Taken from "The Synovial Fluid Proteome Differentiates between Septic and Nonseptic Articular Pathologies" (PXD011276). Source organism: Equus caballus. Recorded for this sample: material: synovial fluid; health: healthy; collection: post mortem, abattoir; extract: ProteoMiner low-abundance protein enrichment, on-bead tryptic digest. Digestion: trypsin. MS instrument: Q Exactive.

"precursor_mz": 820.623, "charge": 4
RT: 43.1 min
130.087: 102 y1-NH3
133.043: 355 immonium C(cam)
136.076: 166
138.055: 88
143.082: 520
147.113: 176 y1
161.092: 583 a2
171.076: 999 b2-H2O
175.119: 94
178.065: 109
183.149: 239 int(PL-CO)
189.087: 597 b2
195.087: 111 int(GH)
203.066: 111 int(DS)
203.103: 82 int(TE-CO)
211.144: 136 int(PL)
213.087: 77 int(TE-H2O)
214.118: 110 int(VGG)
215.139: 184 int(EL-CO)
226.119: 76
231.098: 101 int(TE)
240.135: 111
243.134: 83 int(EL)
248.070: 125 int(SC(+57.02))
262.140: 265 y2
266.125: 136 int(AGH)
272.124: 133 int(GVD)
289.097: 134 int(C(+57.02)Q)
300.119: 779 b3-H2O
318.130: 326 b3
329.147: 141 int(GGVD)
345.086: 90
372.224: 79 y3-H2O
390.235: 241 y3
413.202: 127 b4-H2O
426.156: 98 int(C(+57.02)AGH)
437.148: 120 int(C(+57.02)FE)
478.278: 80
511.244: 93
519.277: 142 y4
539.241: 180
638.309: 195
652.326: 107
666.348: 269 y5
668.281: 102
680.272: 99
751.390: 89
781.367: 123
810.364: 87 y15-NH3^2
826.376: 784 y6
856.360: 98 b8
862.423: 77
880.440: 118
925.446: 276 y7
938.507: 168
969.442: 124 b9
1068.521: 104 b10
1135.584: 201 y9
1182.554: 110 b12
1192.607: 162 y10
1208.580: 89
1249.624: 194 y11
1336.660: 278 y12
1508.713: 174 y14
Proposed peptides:
* STELC(+57.02)AGHLVGGVDSC(+57.02)QGDSGGPLVC(+57.02)FEKDK, confident, 99%
Mods: carbamidomethylation on C5, carbamidomethylation on C16 and carbamidomethylation on C26; Chemical formula: C135H215N39O50S3; Calculated mass: 3278.4642 Da; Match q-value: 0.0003; Taxon: Equus caballus; Neutral mass: 3278.463 Da